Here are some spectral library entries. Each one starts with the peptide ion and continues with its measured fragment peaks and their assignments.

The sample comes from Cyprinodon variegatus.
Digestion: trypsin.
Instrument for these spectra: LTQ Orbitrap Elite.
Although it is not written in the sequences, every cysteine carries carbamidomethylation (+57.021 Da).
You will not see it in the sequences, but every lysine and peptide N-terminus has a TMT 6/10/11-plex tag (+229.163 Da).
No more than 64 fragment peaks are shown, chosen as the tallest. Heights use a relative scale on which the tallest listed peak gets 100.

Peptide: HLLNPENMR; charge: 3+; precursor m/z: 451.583
{102.055, 6} immonium E, {110.071, 83} immonium H, {136.076, 12}, {158.093, 12} y1-NH3+, {170.121, 11}
{173.149, 8}, {175.119, 37} y1+, {184.119, 7} b1++, {199.108, 6}, {221.104, 5}
{229.130, 5}, {230.170, 64} whole tag, {232.532, 5}, {240.662, 5} b2++, {247.109, 6}
{248.182, 7}, {251.248, 41}, {253.242, 39}, {255.248, 46}, {255.261, 34}
{257.255, 26}, {257.267, 19}, {261.268, 30}, {337.673, 6}, {339.234, 15} a1+
{341.146, 5} internal NPE, {351.312, 6}, {362.192, 6}, {367.229, 100} b1+, {376.276, 19}
{388.254, 6}, {403.175, 7} y3-NH3+, {409.220, 18}, {420.203, 11} y3+, {429.089, 29}
{442.264, 6}, {444.307, 7}, {445.767, 7}, {448.276, 10}, {459.294, 6}
{480.314, 31} b2+, {490.318, 11}, {503.281, 5}, {520.252, 7}, {531.275, 54}
{537.278, 15}, {549.246, 16} y4+, {569.377, 5}, {577.317, 18}, {593.400, 7} b3+
{614.313, 12}, {617.872, 5}, {639.300, 9}, {646.299, 33} y5+, {753.471, 11}
{779.934, 5}, {826.698, 5}, {872.398, 6}, {1016.851, 5}, {1078.770, 5}
{1083.642, 5}, {1131.036, 5}, {1134.180, 6}, {1220.398, 7}
Estimated confidence: confident

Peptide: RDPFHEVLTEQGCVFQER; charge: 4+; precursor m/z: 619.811
{101.071, 8} immonium Q, {102.055, 5} immonium E, {110.072, 7} immonium H, {120.081, 10} immonium F, {133.043, 11} immonium C(cam)
{136.076, 4}, {155.071, 4}, {175.119, 14} y1+, {226.119, 4}, {230.170, 24} whole tag
{247.108, 4}, {251.248, 26}, {253.242, 15}, {255.248, 26}, {255.261, 15}
{257.255, 11}, {259.262, 7}, {261.269, 6}, {264.136, 4}, {315.178, 4}
{329.092, 4}, {359.216, 5}, {361.535, 4}, {373.213, 4} b4++, {376.276, 4}
{429.088, 12}, {432.219, 9} y3+, {459.268, 4}, {492.266, 9}, {497.752, 6} b6-NH3++
{501.299, 8} b2+, {513.528, 14}, {544.328, 5}, {547.290, 4} b7-NH3++, {579.287, 27} y4+
{604.388, 5}, {654.362, 6}, {662.861, 4} b9++, {678.357, 10} y5+, {713.893, 4}
{718.377, 5} b10-H2O++, {727.386, 7} b10++, {818.423, 8}, {818.447, 9}, {838.388, 5} y6+
{854.429, 6}, {854.481, 25} a5+, {882.478, 26} b5+, {895.405, 16} y7+, {907.543, 7}
{1011.519, 100} b6+, {1082.593, 24} a7+, {1110.589, 57} b7+, {1132.864, 4}, {1223.669, 27} b8+
{1238.731, 8}, {1306.714, 22} b9-H2O+, {1330.743, 4}, {1494.381, 4}, {1528.619, 4}
{1599.447, 5}, {1635.324, 5}, {1749.041, 5}, {1766.853, 5}
Estimated confidence: confident

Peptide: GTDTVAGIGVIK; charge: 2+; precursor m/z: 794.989
{110.071, 4}, {120.081, 3}, {173.150, 3}, {175.119, 2}, {186.154, 4}
{188.159, 5}, {228.134, 2} internal VAG, {230.170, 44} whole tag, {251.248, 60}, {253.242, 68}
{255.249, 100}, {255.261, 53}, {257.255, 39}, {257.268, 39}, {259.197, 3} a1+
{261.269, 25}, {287.192, 7} b1+, {300.120, 2}, {376.275, 28} y1+, {388.240, 4} b2+
{398.241, 2}, {429.089, 9}, {433.297, 3}, {459.239, 2}, {480.753, 2}
{489.359, 15} y2+, {502.261, 2}, {503.266, 40} b3+, {560.286, 3}, {560.321, 2}
{576.321, 3} a4+, {586.303, 3} b4-H2O+, {588.428, 4} y3+, {604.314, 27} b4+, {631.362, 2}
{645.449, 17} y4+, {657.377, 2}, {675.387, 18} a5+, {703.383, 21} b5+, {719.482, 4}
{758.533, 3} y5+, {774.419, 18} b6+, {815.555, 9} y6+, {831.441, 30} b7+, {863.444, 3}
{886.592, 17} y7+, {916.527, 5} a8+, {944.525, 12} b8+, {960.499, 3}, {997.507, 2}
{1001.545, 22} b9+, {1020.804, 2}, {1072.621, 3} a10+, {1100.613, 6} b10+, {1114.809, 2}
{1185.442, 2}, {1430.834, 2}, {1431.825, 5}, {1432.836, 7}, {1434.861, 7}
{1435.830, 3}, {1538.100, 2}, {1576.275, 2}, {1588.968, 21} p+
Estimated confidence: confident